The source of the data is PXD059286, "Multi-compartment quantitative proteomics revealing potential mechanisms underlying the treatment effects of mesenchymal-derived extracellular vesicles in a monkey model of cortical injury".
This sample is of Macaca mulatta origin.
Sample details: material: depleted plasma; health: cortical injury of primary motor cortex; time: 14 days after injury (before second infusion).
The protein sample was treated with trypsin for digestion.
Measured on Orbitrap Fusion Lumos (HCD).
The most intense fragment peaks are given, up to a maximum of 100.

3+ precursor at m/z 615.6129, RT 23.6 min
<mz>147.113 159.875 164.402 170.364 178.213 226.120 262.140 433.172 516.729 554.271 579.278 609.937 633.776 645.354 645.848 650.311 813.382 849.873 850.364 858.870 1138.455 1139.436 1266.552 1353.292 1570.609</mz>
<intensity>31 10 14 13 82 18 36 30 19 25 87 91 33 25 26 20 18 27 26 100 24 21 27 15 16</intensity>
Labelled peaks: 147.113 y1, 262.140 y2, 579.278 y5, 650.311 y6, 813.382 y7, 858.870 y15 2+, 516.729 b9 2+, 1266.552 b11, 633.776 b11 2+, 849.873 b15 2+, 850.364 y15-NH3 2+, 609.937 precursor-NH3 3+, 226.120 internal APG, 433.172 internal PGYD
Match: KGSC(cam)ERDAQYAPGYDK
ID confidence: probable, 90%
Lower-ranked matches: none found
Modified residues: carbamidomethylation on C4
Formula: C77H117N23O28S
Monoisotopic mass: 1843.8159 Da
Intensity explained: 68%
Backbone bonds with an ion: 6 of 15
Order taken from the database: G2-Q9, P12-Y14